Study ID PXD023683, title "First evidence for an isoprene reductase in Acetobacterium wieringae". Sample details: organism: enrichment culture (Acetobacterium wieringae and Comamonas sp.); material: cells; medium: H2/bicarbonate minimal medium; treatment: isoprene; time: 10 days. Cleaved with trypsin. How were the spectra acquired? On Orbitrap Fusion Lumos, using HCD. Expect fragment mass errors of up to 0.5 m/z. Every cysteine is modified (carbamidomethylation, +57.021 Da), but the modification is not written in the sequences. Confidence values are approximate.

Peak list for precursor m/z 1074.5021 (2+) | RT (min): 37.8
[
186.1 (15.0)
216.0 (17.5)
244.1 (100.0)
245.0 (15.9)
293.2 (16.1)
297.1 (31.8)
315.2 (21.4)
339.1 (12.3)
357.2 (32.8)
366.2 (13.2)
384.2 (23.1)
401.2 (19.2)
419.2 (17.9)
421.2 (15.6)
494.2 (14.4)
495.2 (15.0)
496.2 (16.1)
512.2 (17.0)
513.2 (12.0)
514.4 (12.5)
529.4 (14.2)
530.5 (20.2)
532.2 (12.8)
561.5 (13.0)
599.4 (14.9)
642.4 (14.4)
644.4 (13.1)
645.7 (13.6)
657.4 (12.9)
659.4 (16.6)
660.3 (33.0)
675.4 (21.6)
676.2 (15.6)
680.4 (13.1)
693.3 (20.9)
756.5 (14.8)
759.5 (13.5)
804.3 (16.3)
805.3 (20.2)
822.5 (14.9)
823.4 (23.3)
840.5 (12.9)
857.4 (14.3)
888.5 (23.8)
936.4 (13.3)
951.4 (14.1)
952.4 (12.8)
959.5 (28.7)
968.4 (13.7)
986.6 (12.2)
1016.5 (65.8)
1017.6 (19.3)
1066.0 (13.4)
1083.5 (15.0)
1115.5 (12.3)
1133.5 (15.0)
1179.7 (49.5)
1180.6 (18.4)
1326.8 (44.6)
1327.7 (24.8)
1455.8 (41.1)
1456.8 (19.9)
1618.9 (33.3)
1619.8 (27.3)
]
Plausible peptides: {"EGQSQYEFYGAGMTEIIPK": "confident"}
Chemical formula: C96H142N22O32S
Theoretical neutral mass: 2146.9881 Da
Explained intensity: 56%
Cleavages seen: 11 of 18
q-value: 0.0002
Observed mass: 2146.990 Da
Order not shown by the fragments: E1-Q3, S4-Q5, G12-T14, E15-I16, P18-K19
Fragment annotation:
244.1 → y2
297.1 → b3-H2O
315.2 → b3
357.2 → y3
384.2 → b4-H2O
512.2 → b5-H2O
599.4 → y5
675.4 → b6-H2O
693.3 → b6
804.3 → b7-H2O
805.3 → b7-NH3
888.5 → y8
951.4 → b8-H2O
959.5 → y9
1016.5 → y10
1017.6 → y10 M+1
1115.5 → b9-NH3
1179.7 → y11
1180.6 → y11 M+1
1326.8 → y12
1327.7 → y12 M+1
1455.8 → y13
1456.8 → y13 M+1
1618.9 → y14
1619.8 → y14 M+1